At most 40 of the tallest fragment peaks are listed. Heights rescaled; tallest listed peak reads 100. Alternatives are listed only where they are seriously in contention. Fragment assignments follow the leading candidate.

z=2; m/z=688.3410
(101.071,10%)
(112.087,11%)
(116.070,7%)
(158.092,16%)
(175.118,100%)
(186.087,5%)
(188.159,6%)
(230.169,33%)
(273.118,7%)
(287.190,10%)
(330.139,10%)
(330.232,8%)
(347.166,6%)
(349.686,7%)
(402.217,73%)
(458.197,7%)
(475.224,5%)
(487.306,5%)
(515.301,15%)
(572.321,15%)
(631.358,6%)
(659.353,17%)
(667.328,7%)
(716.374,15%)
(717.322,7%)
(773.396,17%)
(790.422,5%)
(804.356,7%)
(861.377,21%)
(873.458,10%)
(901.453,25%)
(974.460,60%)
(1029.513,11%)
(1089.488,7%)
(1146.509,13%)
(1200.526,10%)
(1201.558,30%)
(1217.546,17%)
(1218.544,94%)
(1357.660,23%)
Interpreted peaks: 175.118 (y1), 402.217 (b2), 974.460 (y10), 230.169 (tag ion), 1201.558 (b11), 901.453 (b8), 861.377 (y9), 773.396 (b7), 659.353 (b5), 158.092 (y1-NH3), 572.321 (b4), 716.374 (b6), 515.301 (b3), 112.087 (Imm-R-NH3), 1029.513 (b9), 330.139 (y3-NH3), 873.458 (a8), 287.190 (b1), 101.071 (Imm-Q), 273.118 (y2-NH3), 1089.488 (y11), 717.322 (y7), 458.197 (y4-NH3), 804.356 (y8), 347.166 (y3), 631.358 (a5), 186.087 (internal-GQ), 487.306 (a3), 475.224 (y4)
First choice: (+229.16)-GDLGSGGQQGDR (99%)
Mods: a TMT 6/10/11-plex tag on the N-terminus; Formula: C51[13C]4H91N18[15N]O22; Calculated mass: 1374.6691 Da; Error: -1.2 ppm

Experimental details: The sample under study is from Nematostella vectensis. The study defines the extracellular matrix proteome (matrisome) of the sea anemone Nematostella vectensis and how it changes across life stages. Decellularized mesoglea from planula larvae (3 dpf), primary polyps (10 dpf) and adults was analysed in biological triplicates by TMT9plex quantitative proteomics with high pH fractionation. Sample conditions: material: decellularized mesoglea (extracellular matrix). Digested with trypsin. The mass spectrometer was Q Exactive.